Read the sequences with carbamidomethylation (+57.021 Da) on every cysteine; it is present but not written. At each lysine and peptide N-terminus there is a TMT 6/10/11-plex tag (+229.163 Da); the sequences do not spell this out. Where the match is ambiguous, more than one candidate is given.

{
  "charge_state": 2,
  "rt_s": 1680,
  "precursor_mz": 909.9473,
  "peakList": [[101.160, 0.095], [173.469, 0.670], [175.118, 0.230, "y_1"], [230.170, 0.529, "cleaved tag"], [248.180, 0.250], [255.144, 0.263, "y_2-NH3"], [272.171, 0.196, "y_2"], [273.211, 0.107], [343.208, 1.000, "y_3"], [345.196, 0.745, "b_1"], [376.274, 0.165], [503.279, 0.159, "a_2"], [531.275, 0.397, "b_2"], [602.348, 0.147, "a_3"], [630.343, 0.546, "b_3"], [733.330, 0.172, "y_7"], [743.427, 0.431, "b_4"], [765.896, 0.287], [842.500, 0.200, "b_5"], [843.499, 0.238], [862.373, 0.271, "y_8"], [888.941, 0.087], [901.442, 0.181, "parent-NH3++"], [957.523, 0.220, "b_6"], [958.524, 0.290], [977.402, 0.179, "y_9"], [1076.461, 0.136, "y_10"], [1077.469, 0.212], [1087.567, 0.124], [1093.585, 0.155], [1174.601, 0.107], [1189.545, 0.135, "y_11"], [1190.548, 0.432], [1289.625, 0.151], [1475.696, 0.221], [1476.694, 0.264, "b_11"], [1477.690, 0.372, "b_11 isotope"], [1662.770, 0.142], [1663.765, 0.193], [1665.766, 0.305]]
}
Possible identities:
* DWVLVDESGMDAPR, almost certain
Modifications: only the fixed ones | Molecular formula: C76[13C]4H124N19[15N]O26S | Theoretical neutral mass: 1817.8821 Da | Mass error: -1.1 ppm | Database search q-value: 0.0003 | Precursor neutral mass: 1817.880 Da

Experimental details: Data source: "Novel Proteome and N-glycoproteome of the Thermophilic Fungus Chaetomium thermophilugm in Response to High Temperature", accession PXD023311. organism=Thermochaetoides thermophila. Experimental condition: strain: CGMCC 3.17990; material: mycelium; medium: CCM medium; time: 3 days growth; temperature: 30, 50 and 55 °C mixed in one TMT set; fraction: 4. Enzyme: trypsin. Which instrument and fragmentation? Q Exactive Plus and HCD.